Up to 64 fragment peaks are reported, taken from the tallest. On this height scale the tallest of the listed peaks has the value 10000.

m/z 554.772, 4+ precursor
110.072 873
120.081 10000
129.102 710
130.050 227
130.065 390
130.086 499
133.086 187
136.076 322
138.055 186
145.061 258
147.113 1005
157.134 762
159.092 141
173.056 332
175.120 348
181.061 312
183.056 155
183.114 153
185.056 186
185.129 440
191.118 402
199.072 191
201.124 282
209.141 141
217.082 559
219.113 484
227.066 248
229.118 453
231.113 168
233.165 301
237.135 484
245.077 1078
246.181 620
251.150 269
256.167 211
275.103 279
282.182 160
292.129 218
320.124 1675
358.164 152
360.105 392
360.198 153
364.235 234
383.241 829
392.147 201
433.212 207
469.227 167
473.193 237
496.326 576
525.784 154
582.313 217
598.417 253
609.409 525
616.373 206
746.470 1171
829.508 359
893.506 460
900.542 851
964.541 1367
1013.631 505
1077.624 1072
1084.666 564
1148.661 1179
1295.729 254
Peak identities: 110.072 = imm. H; 120.081 = imm. F; 129.102 = y1-18; 130.086 = y1-17; 145.061 = a2; 147.113 = y1; 157.134 = int AL-28; 173.056 = b2; 185.129 = int AL; 191.118 = int FA-28; 201.124 = int LD-28; 209.141 = int HV-28; 217.082 = int DE-28; 219.113 = int FA; 227.066 = int DE-18; 229.118 = int LD; 237.135 = int HV; 245.077 = int DE; 246.181 = y2; 251.150 = int HL; 256.167 = int ALA; 292.129 = a3; 320.124 = b3; 358.164 = int LDE; 360.105 = int DED; 364.235 = int HLI; 383.241 = y3; 392.147 = int DEF; 433.212 = b4; 496.326 = y4; 609.409 = y5; 746.470 = y6; 829.508 = y7-64; 893.506 = y7; 900.542 = y8-64; 964.541 = y8; 1013.631 = y9-64; 1077.624 = y9; 1084.666 = y10-64; 1148.661 = y10; 1295.729 = y11
ID: DGFLDEDEFALAM[Oxidation]HLIHVK
ID confidence: near certain
Chemical formula: C100H150N24O31S; Calculated mass: 2215.0620 Da; Explained intensity: 87%; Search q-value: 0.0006

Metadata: The study's record names Spodoptera frugiperda and Trichoplusia ni. Recorded for this sample: strain: Sf21; material: cells; extract: tryptic peptides, high pH reversed-phase prefractionated; method: MaxQuant Andromeda peak list, HCD FTMS. The sample was digested using trypsin. Peaks come from MaxQuant's processed lists, in which most multiply charged fragments are given as 1+.